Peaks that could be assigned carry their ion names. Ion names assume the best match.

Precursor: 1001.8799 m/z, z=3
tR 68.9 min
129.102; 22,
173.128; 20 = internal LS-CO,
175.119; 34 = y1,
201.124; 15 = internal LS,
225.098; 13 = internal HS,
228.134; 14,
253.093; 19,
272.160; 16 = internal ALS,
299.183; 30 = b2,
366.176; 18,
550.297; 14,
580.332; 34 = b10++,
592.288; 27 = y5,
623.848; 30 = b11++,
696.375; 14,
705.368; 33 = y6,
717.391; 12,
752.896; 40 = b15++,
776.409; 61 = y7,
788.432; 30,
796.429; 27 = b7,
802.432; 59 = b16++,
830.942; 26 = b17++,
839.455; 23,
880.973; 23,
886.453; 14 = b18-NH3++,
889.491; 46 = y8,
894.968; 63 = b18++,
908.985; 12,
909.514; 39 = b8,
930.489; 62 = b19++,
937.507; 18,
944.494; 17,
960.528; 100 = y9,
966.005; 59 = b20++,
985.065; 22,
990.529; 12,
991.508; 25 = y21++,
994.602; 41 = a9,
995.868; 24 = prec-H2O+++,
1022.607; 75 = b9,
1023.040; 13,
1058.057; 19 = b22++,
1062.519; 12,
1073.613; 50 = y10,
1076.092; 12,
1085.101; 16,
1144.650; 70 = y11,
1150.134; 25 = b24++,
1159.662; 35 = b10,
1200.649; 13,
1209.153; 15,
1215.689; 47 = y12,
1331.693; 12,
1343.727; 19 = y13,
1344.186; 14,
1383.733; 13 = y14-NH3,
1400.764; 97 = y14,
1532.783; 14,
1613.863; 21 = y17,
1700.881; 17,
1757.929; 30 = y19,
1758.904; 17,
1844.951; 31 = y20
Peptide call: (carb)-VRPGETLLIHSGSGGVGQAAIAIALSLGC(cam)R
Confidence in the match: 99%
Modifications: carbamylation on the N-terminus and carbamidomethylation on C29; Share of listed intensity explained: 78%; Backbone bonds with an ion: 19 of 29; From protein: Fatty acid synthase (FASN, P49327); Protein's organism: Homo sapiens; Neutral mass: 3002.618 Da; Order not fixed by the main ion series: V1-R2, P3-L7, G12-S13, S26-C29

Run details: organism=Homo sapiens. Sample details: clinical group: histologically normal; time: fetal; material: testis; extract: basic reversed-phase peptide fractionation; method: basic reversed-phase fractionation, LTQ Orbitrap Elite; fraction: 03. Proteins were proteolysed with trypsin. The experiment used HCD for fragmentation.